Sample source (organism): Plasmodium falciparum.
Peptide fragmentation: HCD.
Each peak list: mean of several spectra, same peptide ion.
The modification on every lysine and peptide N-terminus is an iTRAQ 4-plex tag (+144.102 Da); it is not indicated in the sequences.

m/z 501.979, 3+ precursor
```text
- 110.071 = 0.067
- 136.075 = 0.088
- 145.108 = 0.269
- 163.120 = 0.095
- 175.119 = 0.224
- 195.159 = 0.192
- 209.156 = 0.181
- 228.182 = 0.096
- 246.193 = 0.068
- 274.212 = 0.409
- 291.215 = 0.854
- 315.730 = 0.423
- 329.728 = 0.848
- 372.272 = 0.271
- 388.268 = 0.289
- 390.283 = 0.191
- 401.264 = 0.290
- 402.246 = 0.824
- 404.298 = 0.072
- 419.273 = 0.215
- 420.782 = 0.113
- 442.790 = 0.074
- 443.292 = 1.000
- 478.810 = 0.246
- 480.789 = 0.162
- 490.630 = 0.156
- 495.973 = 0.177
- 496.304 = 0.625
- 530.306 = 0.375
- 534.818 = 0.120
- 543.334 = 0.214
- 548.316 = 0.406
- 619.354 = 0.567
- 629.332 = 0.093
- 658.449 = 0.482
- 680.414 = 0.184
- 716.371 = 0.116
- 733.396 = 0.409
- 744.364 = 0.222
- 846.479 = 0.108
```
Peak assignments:
291.215  y1 +K
419.273  y2 +Q
548.316  y3 +E
619.354  y4 +A
733.396  y5 +N
846.479  y6 +I
209.156  b1²⁺ +K
658.449  b3 +LQ
329.728  b3²⁺
443.292  b5²⁺ +IN
478.810  b6²⁺ +A
543.334  b7²⁺ +E
401.264  y2-H2O
402.246  y2-NH3
530.306  y3-H2O
716.371  y5-NH3
534.818  b7-NH3²⁺
495.973  parent-H2O³⁺
496.304  parent-NH3³⁺
145.108  intact tag
Suggested sequence: KLQINAEQK
Certainty: near certain
Calculated mass: 1502.9146 Da
Intensity explained: 70%